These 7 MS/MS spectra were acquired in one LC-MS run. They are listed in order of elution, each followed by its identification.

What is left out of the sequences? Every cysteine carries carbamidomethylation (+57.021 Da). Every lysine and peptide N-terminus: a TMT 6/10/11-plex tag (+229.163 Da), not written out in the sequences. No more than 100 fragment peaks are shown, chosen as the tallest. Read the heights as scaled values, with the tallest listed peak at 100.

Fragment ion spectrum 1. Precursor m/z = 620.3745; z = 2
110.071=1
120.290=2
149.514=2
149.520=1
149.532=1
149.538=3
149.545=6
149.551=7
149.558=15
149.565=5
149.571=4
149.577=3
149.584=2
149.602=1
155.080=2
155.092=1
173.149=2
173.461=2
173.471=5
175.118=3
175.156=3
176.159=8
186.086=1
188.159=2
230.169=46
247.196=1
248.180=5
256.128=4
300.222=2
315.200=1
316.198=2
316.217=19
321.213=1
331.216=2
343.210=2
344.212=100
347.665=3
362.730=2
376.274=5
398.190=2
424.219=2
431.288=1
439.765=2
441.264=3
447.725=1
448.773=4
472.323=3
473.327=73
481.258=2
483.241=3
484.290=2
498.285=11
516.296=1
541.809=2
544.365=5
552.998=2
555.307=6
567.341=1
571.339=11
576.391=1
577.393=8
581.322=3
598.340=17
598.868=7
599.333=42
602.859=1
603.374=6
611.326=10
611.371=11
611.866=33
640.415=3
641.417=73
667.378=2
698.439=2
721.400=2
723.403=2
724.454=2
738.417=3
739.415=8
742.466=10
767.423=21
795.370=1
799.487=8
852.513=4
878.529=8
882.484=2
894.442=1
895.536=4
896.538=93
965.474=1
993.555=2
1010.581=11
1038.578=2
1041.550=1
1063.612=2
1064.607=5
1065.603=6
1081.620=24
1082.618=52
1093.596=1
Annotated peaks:
  376.274 y(1)
  473.327 y(2)
  544.365 y(3)
  641.417 y(4)
  321.213 y(4)++
  742.466 y(5)
  799.487 y(6)
  896.538 y(7)
  448.773 y(7)++
  344.212 b(1)
  441.264 b(2)
  498.285 b(3)
  599.333 b(4)
  767.423 b(6)
  724.454 y(5)-H2O
  362.730 y(5)-H2O++
  878.529 y(7)-H2O
  439.765 y(7)-H2O++
  481.258 b(3)-NH3
  581.322 b(4)-H2O
  316.217 a(1)
  571.339 a(4)
  611.371 p-H2O++
  611.866 p-NH3++
  155.080 int PG
  256.128 int PGT
  424.219 int PGTPA
  230.169 whole tag
Peptide: NPGTPAPK [99%]
Formula: C50[13C]8H96N12[15N]2O15
Observed mass: 1238.734 Da
Order not fixed by the main ion series: none

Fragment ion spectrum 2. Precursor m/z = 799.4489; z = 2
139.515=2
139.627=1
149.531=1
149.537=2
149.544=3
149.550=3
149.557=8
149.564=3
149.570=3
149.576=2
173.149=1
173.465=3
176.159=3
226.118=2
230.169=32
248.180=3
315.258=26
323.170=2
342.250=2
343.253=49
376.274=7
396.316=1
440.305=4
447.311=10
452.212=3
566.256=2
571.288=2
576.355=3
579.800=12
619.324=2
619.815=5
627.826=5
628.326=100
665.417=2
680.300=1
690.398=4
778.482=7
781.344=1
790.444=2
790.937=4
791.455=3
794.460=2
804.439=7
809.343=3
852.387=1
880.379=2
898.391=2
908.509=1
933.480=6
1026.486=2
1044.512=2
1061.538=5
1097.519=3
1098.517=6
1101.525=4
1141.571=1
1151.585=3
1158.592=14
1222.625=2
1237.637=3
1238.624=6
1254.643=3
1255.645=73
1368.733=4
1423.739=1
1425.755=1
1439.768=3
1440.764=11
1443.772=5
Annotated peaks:
  376.274 y(1)
  447.311 y(2)
  576.355 y(3)
  690.398 y(4)
  804.439 y(5)
  933.480 y(6)
  1061.538 y(7)
  1158.592 y(8)
  579.800 y(8)++
  1255.645 y(9)
  628.326 y(9)++
  343.253 b(1)
  440.305 b(2)
  665.417 b(4)
  794.460 b(5)
  908.509 b(6)
  1151.585 b(8)
  1222.625 b(9)
  1044.512 y(7)-NH3
  1141.571 y(8)-NH3
  571.288 y(8)-NH3++
  1237.637 y(9)-H2O
  1238.624 y(9)-NH3
  619.324 y(9)-H2O++
  619.815 y(9)-NH3++
  315.258 a(1)
  790.444 p-H2O++
  790.937 p-NH3++
  226.118 int PQ
  323.170 int PPQ
  452.212 int PPQE
  566.256 int PPQEN
  680.300 int PPQENN
  230.169 whole tag
Peptide: LPPQENNEAK [99%]
Formula: C64[13C]8H118N16[15N]2O22
Observed mass: 1596.883 Da
Order not fixed by the main ion series: none

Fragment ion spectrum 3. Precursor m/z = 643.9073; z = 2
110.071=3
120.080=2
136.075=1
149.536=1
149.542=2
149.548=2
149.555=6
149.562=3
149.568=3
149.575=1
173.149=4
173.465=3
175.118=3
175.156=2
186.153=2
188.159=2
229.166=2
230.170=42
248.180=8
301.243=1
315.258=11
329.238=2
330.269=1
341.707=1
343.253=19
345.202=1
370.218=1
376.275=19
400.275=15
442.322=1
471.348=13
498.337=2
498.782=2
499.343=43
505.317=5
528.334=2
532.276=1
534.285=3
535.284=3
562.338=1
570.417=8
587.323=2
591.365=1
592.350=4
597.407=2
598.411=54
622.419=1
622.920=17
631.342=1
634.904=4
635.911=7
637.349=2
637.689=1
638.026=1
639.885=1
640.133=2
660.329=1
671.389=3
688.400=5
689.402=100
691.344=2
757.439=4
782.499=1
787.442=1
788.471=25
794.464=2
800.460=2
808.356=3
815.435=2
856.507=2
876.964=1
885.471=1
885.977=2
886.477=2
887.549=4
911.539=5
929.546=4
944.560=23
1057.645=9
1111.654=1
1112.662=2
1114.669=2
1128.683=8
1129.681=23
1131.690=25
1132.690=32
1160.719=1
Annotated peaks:
  376.275 y(1)
  505.317 y(2)
  592.350 y(3)
  689.402 y(4)
  345.202 y(4)++
  788.471 y(5)
  944.560 y(7)
  343.253 b(1)
  400.275 b(2)
  499.343 b(3)
  598.411 b(4)
  782.499 b(6)
  911.539 b(7)
  671.389 y(4)-H2O
  315.258 a(1)
  471.348 a(3)
  570.417 a(4)
  634.904 p-H2O++
  230.170 whole tag
Peptide: LGVVPSEK [99%]
Formula: C53[13C]8H105N11[15N]2O16
Observed mass: 1285.800 Da
Order not fixed by the main ion series: none

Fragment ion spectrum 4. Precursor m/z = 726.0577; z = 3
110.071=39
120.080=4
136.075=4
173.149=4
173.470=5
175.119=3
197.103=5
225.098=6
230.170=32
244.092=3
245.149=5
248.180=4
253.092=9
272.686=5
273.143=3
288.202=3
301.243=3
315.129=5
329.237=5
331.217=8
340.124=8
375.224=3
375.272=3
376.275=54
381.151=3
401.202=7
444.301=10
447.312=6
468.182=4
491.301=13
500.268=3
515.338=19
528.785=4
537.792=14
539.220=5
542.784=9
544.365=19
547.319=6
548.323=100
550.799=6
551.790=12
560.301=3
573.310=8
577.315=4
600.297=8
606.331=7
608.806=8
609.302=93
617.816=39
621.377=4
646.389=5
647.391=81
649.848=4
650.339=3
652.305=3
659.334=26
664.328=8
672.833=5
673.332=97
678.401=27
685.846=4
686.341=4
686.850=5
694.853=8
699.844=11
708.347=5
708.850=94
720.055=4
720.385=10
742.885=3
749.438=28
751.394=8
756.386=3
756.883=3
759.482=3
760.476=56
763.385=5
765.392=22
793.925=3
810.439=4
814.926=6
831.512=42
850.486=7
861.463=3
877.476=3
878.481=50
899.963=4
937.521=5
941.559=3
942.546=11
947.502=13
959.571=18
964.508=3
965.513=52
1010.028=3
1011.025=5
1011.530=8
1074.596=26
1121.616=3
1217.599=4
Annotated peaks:
  376.275 y(1)
  491.301 y(2)
  548.323 y(3)
  647.391 y(4)
  760.476 y(5)
  831.512 y(6)
  959.571 y(7)
  1074.596 y(8)
  606.331 y(9)++
  649.848 y(10)++
  331.217 b(1)
  444.301 b(2)
  515.338 b(3)
  678.401 b(4)
  749.438 b(5)
  878.481 b(6)
  965.513 b(7)
  551.790 b(8)++
  1217.599 b(9)
  609.302 b(9)++
  673.332 b(10)++
  708.850 b(11)++
  765.392 b(12)++
  814.926 b(13)++
  941.559 y(7)-H2O
  942.546 y(7)-NH3
  947.502 b(7)-H2O
  542.784 b(8)-H2O++
  600.297 b(9)-H2O++
  664.328 b(10)-H2O++
  699.844 b(11)-H2O++
  756.386 b(12)-H2O++
  756.883 b(12)-NH3++
  850.486 a(6)
  937.521 a(7)
  720.055 p-H2O+++
  720.385 p-NH3+++
  197.103 int SH-CO
  225.098 int SH
  244.092 int DQ
  253.092 int HD
  315.129 int DQA
  340.124 int SHD
  381.151 int HDQ
  468.182 int SHDQ
  110.071 immonium H
  136.075 immonium Y
  230.170 whole tag
Peptide: TIAYAESHDQALVGDK [99%]
Formula: C90[13C]8H156N22[15N]2O31
Observed mass: 2175.151 Da
Order not fixed by the main ion series: none

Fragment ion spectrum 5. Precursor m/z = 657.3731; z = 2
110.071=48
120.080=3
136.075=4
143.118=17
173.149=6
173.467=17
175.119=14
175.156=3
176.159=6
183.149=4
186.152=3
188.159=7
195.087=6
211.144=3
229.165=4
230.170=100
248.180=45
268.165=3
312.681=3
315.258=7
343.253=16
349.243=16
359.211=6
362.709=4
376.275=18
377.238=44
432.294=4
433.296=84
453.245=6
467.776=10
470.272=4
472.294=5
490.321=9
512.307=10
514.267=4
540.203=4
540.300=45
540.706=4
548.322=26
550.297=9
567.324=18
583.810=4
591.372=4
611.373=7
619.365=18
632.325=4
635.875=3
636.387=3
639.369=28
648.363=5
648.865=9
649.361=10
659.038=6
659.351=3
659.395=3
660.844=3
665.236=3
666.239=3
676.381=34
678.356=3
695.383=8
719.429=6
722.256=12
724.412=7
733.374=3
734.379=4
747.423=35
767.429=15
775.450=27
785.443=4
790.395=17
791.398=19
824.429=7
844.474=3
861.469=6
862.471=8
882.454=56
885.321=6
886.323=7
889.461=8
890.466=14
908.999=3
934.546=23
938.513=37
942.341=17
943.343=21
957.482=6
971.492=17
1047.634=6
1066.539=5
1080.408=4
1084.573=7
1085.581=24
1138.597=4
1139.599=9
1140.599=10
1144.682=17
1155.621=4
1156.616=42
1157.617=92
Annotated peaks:
  175.119 y(1)
  470.272 y(4)
  567.324 y(5)
  695.383 y(6)
  824.429 y(7)
  971.492 y(8)
  343.253 b(1)
  490.321 b(2)
  619.365 b(3)
  747.423 b(4)
  844.474 b(5)
  453.245 y(4)-NH3
  550.297 y(5)-NH3
  678.356 y(6)-NH3
  315.258 a(1)
  591.372 a(3)
  719.429 a(4)
  648.363 p-H2O++
  648.865 p-NH3++
  120.080 immonium F
  230.170 whole tag
  649.361 p-NH3++ M+1
Peptide: LFEQPPPTR [90%]
Formula: C58[13C]4H97N14[15N]O16
Observed mass: 1312.732 Da
Order not fixed by the main ion series: P6-T8

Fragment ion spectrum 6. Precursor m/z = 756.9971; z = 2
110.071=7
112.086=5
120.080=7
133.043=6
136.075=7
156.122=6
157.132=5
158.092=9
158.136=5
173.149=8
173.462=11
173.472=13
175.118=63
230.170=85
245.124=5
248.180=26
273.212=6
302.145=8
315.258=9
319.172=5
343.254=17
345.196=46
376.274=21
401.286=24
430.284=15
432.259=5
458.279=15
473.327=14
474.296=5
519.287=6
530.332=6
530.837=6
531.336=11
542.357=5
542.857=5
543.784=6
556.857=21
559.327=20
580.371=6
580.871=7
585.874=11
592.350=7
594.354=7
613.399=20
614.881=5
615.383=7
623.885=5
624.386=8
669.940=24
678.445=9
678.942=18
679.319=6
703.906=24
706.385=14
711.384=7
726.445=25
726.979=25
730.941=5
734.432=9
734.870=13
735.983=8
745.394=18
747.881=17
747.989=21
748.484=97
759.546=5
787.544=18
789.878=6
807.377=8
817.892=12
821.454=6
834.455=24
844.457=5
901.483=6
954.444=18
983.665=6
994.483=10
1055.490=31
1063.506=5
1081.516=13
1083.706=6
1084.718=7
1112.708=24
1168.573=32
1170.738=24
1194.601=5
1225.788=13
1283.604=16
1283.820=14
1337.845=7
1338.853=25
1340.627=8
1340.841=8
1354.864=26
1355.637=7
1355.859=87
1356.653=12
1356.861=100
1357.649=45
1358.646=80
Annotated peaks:
  175.118 y(1)
  401.286 y(3)
  530.332 y(4)
  726.445 y(6)
  1083.706 y(7)
  542.357 y(7)++
  1170.738 y(8)
  585.874 y(8)++
  343.254 b(1)
  430.284 b(2)
  787.544 b(3)
  983.665 b(5)
  1112.708 b(6)
  556.857 b(6)++
  1225.788 b(7)
  613.399 b(7)++
  669.940 b(8)++
  158.092 y(1)-NH3
  315.258 a(1)
  759.546 a(3)
  1084.718 a(6)
  747.989 p-H2O++
  748.484 p-NH3++
  112.086 immonium R-NH3
  230.170 whole tag
  542.857 y(7)++ M+1
Peptide: LSKPVELLR [99%]
Formula: C64[13C]8H127N15[15N]2O17
Observed mass: 1511.980 Da
Order not fixed by the main ion series: P4-V5
Likely also present: DITFQCSLGSR (2+, m/z 756.89): y(3) 319.172, y(4) 432.259, b(2) 458.279, y(5) 519.287, b(3) 559.327, y(6) 679.319, y(7) 807.377, b(5) 834.455, y(8) 954.444, b(6) 994.483, y(9) 1055.490, b(7) 1081.516, y(10) 1168.573, b(8) 1194.601

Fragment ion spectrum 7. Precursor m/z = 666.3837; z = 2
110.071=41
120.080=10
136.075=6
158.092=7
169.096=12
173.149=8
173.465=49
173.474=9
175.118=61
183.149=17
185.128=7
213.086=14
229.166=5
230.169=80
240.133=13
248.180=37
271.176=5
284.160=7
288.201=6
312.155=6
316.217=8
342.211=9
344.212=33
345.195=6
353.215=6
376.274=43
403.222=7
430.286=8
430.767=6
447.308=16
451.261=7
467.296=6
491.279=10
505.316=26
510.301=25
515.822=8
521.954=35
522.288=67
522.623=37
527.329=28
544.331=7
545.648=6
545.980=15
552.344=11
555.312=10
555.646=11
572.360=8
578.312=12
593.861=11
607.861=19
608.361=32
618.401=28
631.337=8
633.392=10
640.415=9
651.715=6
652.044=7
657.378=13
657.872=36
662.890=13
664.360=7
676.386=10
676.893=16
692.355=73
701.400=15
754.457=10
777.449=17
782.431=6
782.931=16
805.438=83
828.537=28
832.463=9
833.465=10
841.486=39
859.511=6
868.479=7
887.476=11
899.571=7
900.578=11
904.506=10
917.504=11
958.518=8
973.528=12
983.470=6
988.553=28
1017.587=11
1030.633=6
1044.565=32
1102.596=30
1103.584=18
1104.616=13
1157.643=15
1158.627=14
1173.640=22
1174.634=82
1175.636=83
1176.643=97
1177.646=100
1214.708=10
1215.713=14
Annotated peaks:
  175.118 y(1)
  288.201 y(2)
  527.329 y(5)
  640.415 y(6)
  754.457 y(7)
  841.486 y(8)
  988.553 y(9)
  344.212 b(1)
  491.279 b(2)
  578.312 b(3)
  692.355 b(4)
  805.438 b(5)
  973.528 b(7)
  1044.565 b(8)
  1157.643 b(9)
  158.092 y(1)-NH3
  271.176 y(2)-NH3
  342.211 y(3)-NH3
  510.301 y(5)-NH3
  316.217 a(1)
  664.360 a(4)
  777.449 a(5)
  657.378 p-H2O++
  657.872 p-NH3++
  240.133 int PAA
  353.215 int IPAA
  120.080 immonium F
  230.169 whole tag
Peptide: NFSNIPAALR [99%]
Formula: C57[13C]4H99N16[15N]O16
Observed mass: 1330.753 Da
Order not fixed by the main ion series: P6-A7

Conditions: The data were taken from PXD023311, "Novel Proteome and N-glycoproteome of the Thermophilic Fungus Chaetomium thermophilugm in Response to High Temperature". The sample under study is from Thermochaetoides thermophila. The sample: strain: CGMCC 3.17990; material: mycelium; medium: CCM medium; time: 3 days growth; temperature: 30, 50 and 55 °C mixed in one TMT set; fraction: 10. Enzymatic digestion was performed using trypsin. Peptides were fragmented with HCD and the spectra were recorded on Q Exactive Plus.